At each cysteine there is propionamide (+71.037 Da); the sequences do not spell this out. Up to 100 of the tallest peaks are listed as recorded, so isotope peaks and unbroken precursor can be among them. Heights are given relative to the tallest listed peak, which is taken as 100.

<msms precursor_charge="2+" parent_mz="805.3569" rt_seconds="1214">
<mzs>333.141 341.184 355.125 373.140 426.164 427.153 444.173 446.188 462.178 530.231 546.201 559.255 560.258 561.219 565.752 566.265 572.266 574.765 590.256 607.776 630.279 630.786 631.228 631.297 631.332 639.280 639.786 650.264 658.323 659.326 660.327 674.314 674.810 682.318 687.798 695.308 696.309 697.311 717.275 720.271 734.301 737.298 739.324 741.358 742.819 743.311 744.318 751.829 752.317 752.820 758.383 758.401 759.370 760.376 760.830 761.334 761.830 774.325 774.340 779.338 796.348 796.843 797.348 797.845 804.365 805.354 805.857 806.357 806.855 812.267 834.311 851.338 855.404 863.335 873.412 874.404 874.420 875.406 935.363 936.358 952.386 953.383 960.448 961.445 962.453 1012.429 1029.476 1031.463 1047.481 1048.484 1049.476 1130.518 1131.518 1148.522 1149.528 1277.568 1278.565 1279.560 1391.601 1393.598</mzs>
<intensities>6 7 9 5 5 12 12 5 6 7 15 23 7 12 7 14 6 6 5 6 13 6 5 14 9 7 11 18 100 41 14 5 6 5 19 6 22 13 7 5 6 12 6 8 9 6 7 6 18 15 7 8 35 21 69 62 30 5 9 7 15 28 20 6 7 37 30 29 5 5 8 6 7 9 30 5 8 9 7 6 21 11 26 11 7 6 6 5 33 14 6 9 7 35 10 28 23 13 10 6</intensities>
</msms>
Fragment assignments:
y3: 333.141
y4: 462.178
y6: 650.264
y7: 737.298
y8: 851.338
y9: 952.386
b3: 341.184
b5: 559.255
b6: 658.323
b7: 759.370
b8: 873.412
b9: 960.448
b10: 1047.481
b11: 1148.522
b11++: 574.765
b12: 1277.568
b12++: 639.280
b13: 1391.601
b13++: 696.309
b14++: 760.830
y4-H2O: 444.173
y5-NH3: 546.201
y7-NH3: 720.271
y8-NH3: 834.311
y9-NH3: 935.363
b7-H2O: 741.358
b8-H2O: 855.404
b10-H2O: 1029.476
b11-H2O: 1130.518
b12-H2O++: 630.279
b13-NH3++: 687.798
b14-H2O++: 751.829
b14-NH3++: 752.317
precursor-H2O++: 796.348
precursor-NH3++: 796.843
precursor++: 805.354
int. PDSMV: 530.231
b5 iso1: 560.258
b12-H2O++ iso1: 630.786
b12++ iso1: 639.786
b6 iso1: 659.326
b6 iso2: 660.327
b14-NH3++ iso1: 752.820
b7 iso1: 760.376
b14++ iso1: 761.334
b14++ iso2: 761.830
precursor-NH3++ iso1: 797.348
precursor-NH3++ iso2: 797.845
precursor++ iso1: 805.857
precursor++ iso2: 806.357
precursor++ iso3: 806.855
b8 iso1: 874.420
y9-NH3 iso1: 936.358
y9 iso1: 953.383
b9 iso1: 961.445
b9 iso2: 962.453
b10 iso1: 1048.484
b11-H2O iso1: 1131.518
b11 iso1: 1149.528
b12 iso1: 1278.565
b12 iso2: 1279.560
Suggested sequence: KPDSMVTNSSTENEA 99%
Modified residues: none; Monoisotopic mass: 1608.6937 Da; Mass error: +3.4 ppm; Backbone bonds with an ion: 11 of 14; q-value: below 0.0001; Organism: Homo sapiens; Measured neutral mass: 1608.699 Da; Order taken from the database: K1-D3, S4-M5

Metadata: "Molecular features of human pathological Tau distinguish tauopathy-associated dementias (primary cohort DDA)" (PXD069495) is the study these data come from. Material from Homo sapiens was analysed. Cleavage enzyme: trypsin. The instrument used was timsTOF Pro.